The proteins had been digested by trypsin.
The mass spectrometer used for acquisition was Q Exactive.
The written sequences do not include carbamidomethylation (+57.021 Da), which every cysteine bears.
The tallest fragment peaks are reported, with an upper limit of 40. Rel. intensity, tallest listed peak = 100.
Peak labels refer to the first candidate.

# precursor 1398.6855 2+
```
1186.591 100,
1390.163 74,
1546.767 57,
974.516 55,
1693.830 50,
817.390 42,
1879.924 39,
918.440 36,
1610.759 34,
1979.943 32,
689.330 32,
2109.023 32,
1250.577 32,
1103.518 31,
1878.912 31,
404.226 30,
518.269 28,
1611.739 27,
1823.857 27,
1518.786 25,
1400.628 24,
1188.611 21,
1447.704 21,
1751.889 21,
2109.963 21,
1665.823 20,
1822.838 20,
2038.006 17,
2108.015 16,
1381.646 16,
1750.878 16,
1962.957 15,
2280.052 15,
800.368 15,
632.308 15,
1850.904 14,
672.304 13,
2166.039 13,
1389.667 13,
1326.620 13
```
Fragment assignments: none
Peptide: not identified